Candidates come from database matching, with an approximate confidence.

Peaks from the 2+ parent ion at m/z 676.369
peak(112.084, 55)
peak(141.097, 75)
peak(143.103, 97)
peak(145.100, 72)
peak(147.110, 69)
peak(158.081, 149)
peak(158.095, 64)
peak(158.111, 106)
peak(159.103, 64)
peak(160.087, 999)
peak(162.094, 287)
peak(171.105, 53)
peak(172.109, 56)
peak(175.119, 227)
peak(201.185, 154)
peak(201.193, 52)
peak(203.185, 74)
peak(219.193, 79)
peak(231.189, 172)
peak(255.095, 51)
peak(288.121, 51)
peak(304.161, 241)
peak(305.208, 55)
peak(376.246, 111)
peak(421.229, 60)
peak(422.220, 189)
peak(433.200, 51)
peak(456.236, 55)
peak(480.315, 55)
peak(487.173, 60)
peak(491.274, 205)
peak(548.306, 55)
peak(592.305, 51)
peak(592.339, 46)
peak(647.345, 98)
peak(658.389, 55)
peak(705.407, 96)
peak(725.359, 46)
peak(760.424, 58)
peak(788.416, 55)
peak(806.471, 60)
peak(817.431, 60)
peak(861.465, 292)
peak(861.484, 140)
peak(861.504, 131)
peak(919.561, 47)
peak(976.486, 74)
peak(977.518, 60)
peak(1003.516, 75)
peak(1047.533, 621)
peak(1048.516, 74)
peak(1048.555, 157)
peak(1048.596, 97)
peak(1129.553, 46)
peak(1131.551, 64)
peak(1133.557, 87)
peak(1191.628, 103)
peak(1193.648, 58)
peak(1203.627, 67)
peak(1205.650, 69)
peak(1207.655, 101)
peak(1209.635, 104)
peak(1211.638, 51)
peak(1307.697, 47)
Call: (itraq8)-ADTLTLEER, probability 0.99
Calculated monoisotopic mass: 1350.7298 Da; Measured neutral mass: 1350.723 Da
Fragment matches:
- y1-17, 158.095
- y1, 175.119
- y2, 304.161
- b1, 376.246
- y3, 433.200
- b2, 491.274
- y5, 647.345
- b4, 705.407
- y6, 760.424
- b5, 806.471
- y7, 861.465
- y8, 976.486
- b7, 1048.596

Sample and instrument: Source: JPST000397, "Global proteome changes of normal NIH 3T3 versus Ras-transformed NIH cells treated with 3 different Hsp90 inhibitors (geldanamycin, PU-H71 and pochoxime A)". Biological source: Mus musculus. The digest was prepared with trypsin. MS/MS acquired on TripleTOF 5600.